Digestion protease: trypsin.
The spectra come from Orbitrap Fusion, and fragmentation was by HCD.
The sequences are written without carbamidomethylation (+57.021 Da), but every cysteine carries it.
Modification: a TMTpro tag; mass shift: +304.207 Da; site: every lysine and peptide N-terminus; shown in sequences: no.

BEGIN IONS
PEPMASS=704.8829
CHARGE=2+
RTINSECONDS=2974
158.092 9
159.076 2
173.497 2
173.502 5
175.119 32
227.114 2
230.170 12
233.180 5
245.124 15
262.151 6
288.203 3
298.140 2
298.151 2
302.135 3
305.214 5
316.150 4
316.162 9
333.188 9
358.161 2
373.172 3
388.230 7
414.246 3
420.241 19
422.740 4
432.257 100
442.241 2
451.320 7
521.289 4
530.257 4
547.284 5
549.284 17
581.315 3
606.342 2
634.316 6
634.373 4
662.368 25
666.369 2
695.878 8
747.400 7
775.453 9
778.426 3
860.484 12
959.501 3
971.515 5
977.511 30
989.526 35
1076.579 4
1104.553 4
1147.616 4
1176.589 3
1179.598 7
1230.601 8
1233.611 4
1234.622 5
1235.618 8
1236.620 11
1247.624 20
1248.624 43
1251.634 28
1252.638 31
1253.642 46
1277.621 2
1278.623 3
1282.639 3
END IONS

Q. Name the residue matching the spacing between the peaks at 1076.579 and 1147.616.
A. Observed difference: 71.037. Matching residue: alanine (A). Residue mass: 71.037.

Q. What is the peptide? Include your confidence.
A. DEILSDVASR
How sure: 99%

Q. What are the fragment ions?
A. 158.092 is y1-NH3; 159.076 is int. AS; 175.119 is y1; 245.124 is y2-NH3; 262.151 is y2; 298.140 is int. LSD-H2O; 302.135 is int. SDV; 305.214 is intact tag; 316.150 is int. LSD; 316.162 is y3-NH3; 333.188 is y3; 373.172 is int. SDVA; 414.246 is y4-H2O; 420.241 is b1; 432.257 is y4; 521.289 is a2; 530.257 is y5-NH3; 547.284 is y5; 549.284 is b2; 634.316 is y6; 634.373 is a3; 662.368 is b3; 695.878 is precursor-H2O++; 747.400 is y7; 775.453 is b4; 860.484 is y8; 959.501 is b6-H2O; 971.515 is y9-H2O; 977.511 is b6; 989.526 is y9; 1076.579 is b7; 1147.616 is b8